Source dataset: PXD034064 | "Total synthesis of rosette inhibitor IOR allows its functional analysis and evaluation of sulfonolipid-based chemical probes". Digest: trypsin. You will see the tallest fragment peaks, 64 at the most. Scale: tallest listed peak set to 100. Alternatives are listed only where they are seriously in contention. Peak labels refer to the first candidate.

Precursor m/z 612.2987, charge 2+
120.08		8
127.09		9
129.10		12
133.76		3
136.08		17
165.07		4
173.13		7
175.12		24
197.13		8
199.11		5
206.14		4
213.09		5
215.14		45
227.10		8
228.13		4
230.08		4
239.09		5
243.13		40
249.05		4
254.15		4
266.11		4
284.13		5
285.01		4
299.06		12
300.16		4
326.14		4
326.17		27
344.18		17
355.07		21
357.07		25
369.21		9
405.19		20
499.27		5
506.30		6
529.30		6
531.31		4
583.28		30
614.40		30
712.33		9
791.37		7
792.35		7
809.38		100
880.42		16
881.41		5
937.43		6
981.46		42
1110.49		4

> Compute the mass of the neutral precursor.
It is 1222.583 Da, since (m/z − 1.00728) × 2 gives that value.

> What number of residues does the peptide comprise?
11 residues.

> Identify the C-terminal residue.
R, that is, arginine.

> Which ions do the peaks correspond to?
136.08 [Y immonium], 175.12 [y1], 199.11 [internal PE-CO], 215.14 [a2], 227.10 [internal PE], 243.13 [b2], 266.11 [internal PEG-H2O], 284.13 [internal PEG], 326.17 [b3-H2O], 344.18 [b3], 405.19 [y7++], 583.28 [y5], 712.33 [y6], 791.37 [y7-H2O], 792.35 [y7-NH3], 809.38 [y7], 880.42 [y8], 981.46 [y9]

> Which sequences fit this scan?
LETAPEGSYTR
How sure: 0.99
Alternative assignments: nothing close